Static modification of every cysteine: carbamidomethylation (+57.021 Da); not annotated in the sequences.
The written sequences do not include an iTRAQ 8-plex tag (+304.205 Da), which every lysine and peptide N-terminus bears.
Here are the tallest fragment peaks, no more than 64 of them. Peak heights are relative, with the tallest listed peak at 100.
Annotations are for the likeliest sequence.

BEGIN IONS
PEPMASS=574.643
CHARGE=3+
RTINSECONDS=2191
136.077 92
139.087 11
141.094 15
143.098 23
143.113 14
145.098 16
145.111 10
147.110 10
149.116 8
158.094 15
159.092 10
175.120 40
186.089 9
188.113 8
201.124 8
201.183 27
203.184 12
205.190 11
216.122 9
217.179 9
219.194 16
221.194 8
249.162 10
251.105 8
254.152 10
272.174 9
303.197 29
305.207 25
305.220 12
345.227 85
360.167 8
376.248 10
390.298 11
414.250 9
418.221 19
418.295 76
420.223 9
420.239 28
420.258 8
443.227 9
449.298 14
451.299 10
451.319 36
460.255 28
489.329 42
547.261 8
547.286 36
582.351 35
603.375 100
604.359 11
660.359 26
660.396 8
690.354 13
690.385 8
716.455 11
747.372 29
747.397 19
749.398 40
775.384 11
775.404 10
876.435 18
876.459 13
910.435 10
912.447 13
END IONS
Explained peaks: 175.120 = y1 | 376.248 = b1 | 690.385 = b4 | 158.094 = y1-NH3 | 136.077 = Imm-Y
ID: AGEQIYIFYGTR
How sure: 45%
Neutral mass: 1720.907 Da

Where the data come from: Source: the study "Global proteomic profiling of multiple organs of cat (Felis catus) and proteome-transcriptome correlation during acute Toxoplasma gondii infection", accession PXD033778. The specimen is from Felis catus. Experimental condition: time: 7 days post-infection. Enzymatic digestion was performed using trypsin. Instrument: TripleTOF 5600.